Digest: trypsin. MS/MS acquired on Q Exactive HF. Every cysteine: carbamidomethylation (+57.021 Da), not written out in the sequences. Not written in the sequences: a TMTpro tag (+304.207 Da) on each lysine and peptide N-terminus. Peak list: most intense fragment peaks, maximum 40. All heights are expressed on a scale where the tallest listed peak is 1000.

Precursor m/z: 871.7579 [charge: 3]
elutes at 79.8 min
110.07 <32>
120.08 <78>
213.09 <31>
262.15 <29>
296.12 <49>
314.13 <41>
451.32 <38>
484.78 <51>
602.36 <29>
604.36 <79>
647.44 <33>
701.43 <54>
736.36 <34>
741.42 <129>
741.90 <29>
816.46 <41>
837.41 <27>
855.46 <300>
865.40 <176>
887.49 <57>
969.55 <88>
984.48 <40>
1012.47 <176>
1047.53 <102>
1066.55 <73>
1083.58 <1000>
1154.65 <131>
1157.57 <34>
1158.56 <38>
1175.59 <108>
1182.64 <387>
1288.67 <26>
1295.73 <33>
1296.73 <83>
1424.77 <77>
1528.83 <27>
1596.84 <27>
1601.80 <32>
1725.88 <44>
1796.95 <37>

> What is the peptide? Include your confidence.
MENGEFPDTIQCADVQLVSR (99%)

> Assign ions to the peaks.
b5 = 865.40, b6 = 1012.47, y10 = 1175.59, y9 = 1047.53, imm. F = 120.08, y8 = 887.49, y6 = 701.43, int. PDT-H2O = 296.12, y7 = 816.46, int. PDT = 314.13, a6 = 984.48, y10-NH3 = 1158.56, b4 = 736.36, y10-H2O = 1157.57, y14 = 1601.80, y2 = 262.15, y5 = 602.36, a5 = 837.41, y11 = 1288.67

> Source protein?
Kallikrein i (Klk6, A0A1R3UDT9), residues 162 to 181.

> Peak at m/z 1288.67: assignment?
The ion y11 accounts for m/z 1288.67: the last 11 residues (IQCADVQLVSR), charge 1+.

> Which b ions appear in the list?
b4, b5 and b6.